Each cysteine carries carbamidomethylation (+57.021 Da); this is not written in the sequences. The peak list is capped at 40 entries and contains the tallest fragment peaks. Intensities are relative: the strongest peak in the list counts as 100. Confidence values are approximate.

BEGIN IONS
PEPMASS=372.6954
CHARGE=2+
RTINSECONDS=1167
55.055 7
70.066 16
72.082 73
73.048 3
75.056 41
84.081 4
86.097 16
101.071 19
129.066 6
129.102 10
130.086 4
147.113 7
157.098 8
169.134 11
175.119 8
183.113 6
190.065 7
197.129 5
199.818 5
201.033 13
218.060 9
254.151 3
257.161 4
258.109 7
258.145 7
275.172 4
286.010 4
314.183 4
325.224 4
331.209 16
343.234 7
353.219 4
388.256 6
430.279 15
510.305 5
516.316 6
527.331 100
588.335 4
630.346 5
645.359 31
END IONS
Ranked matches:
1. GCPVGVR (98%)
Molecular formula: C30H53N11O9S
Error: +1.9 ppm
Bonds covered: 4 of 6
Protein: NADPH-dependent glutamate synthase (sudA, A0A0B7GTF1)
Neutral mass: 743.376 Da
Order not fixed by the main ion series: G1-C2, G5-V6
Marked peaks:
ion	m/z
P immonium	70.066
V immonium	72.082
int. VG-CO	129.102
int. VG	157.098
int. PV-CO	169.134
y1	175.119
a2	190.065
int. PV	197.129
b2	218.060
int. PVG	254.151
y2-NH3	257.161
y3-NH3	314.183
y3	331.209
int. PVGV	353.219
y4	430.279
y5-NH3	510.305
y5	527.331

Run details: Sample conditions: organism: Treponema phagedenis; material: cell pellet. The proteins were cleaved with trypsin. Source instrument: Q Exactive.